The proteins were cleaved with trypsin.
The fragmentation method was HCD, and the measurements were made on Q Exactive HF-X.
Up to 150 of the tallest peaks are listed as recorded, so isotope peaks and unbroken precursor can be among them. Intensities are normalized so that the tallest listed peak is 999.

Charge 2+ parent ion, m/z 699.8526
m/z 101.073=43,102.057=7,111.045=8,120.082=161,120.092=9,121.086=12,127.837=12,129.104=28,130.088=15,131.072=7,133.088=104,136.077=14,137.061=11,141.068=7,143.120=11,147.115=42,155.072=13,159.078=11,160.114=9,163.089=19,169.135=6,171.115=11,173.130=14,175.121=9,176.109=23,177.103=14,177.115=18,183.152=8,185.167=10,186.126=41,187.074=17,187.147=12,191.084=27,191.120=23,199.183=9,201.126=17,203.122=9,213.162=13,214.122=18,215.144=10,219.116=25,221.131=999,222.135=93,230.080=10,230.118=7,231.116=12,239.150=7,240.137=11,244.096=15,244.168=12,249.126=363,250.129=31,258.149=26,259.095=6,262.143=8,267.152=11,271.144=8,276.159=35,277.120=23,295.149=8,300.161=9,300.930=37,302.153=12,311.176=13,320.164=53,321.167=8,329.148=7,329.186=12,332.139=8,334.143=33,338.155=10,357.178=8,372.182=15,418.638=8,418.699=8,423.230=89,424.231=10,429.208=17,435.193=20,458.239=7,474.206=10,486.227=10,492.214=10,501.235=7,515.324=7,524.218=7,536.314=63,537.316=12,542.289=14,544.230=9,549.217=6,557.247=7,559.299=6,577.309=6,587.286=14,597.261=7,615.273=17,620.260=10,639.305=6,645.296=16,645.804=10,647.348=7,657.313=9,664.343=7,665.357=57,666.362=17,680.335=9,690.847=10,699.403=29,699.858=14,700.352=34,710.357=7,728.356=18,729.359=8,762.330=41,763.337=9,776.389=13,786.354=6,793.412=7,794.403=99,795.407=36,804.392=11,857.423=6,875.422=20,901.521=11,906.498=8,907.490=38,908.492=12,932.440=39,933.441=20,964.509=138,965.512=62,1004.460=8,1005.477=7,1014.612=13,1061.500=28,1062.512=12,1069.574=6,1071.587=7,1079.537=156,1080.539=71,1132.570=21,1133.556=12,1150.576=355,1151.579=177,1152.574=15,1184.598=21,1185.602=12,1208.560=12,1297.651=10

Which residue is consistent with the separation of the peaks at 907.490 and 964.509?
Subtraction gives 57.019, which matches the residue mass of glycine (G) (57.021).

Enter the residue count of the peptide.
12 residues long.

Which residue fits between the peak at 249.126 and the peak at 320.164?
The match is alanine (A): gap 71.038, residue mass 71.037.

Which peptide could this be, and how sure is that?
- TFADGLEELFEK (prob. 0.99)

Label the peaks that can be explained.
221.131 → a2
249.126 → b2
1150.576 → y10
1151.579 → y10 13C
120.082 → immonium F
1079.537 → y9
964.509 → y8
794.403 → y6
222.135 → a2 13C
423.230 → y3
1080.539 → y9 13C
536.314 → y4
965.512 → y8 13C
665.357 → y5
320.164 → b3
147.115 → y1
907.490 → y7
795.407 → y6 13C
276.159 → y2
334.143 → int FAD
250.129 → b2 13C
129.104 → y1-H2O
258.149 → y2-H2O
219.116 → int FA
277.120 → int FE
191.120 → int FA-CO
1132.570 → y10-H2O
435.193 → b4
187.074 → int AD
666.362 → y5 13C
1152.574 → y10 13C2
372.182 → int LEE
244.096 → int ADG
130.088 → y1-NH3
587.286 → b6-H2O
776.389 → y6-H2O
908.492 → y7 13C
121.086 → immonium F 13C
302.153 → b3-H2O
537.316 → y4 13C
231.116 → b2-H2O
1133.556 → y10-NH3
143.120 → int GL-CO
171.115 → int GL
159.078 → int AD-CO
474.206 → b5-H2O
424.231 → y3 13C
492.214 → b5
1297.651 → y11
690.847 → precursor-H2O++
300.161 → int GLE
321.167 → b3 13C
357.178 → int ADGL
102.057 → immonium E
647.348 → y5-H2O
259.095 → int EE